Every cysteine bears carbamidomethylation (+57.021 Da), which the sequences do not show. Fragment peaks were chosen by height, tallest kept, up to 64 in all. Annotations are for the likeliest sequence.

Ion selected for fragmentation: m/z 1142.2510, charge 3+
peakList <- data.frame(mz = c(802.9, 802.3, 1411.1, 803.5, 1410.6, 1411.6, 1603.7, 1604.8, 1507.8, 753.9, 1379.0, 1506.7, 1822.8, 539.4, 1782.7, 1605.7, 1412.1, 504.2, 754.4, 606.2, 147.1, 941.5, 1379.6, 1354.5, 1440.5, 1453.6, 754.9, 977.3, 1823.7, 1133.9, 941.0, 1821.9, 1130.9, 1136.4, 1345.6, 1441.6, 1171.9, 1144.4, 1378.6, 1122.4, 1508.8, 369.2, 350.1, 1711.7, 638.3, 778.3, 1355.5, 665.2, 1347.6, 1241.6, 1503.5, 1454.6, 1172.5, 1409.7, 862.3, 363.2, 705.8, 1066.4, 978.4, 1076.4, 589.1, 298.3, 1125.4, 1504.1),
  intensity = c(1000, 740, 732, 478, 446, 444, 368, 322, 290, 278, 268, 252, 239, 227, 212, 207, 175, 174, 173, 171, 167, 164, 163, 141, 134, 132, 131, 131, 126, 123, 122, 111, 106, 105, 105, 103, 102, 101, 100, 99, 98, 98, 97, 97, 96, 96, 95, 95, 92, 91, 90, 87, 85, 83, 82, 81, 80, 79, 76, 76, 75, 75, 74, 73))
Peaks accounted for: y5 (539.4), y6 +V (638.3), y10 (1144.4), y11 +P (1241.6), y13 +PA (1409.7), y13^2+ (705.8), y14 +P (1506.7), y14^2+ (753.9), y15 +P (1603.7), y15^2+ (802.9), b3 +ILA (298.3), b4 +A (369.2), b14 (1345.6), b18 (1821.9), b10-18 (941.5), b9 or b17^2+ (862.3), parent-18^3+ (1136.4), y14 M+1 (1507.8), y15 M+1 (1604.8)
Possible peptides:
  ILAAPPPDSPAAEDVYDVPPPAPDLYDVPPGLR, 90%
Calculated mass: 3423.7238 Da | Precursor mass error: +2.1 ppm | Explained intensity: 33% | Backbone bonds with an ion: 10 of 32 | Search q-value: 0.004 | From protein: Breast cancer anti-estrogen resistance protein 1 (Bcar1, Q61140) | Species: Mus musculus | Order not shown by the fragments: I1-A3, P5-D14, V15-V18, P21-A22, D24-D27, P29-R33

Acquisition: Sample source (organism): Mus musculus. The protease here was trypsin. Recorded with HCD fragmentation (instrument: Orbitrap Fusion Lumos). Fragment tolerance: 0.5 m/z.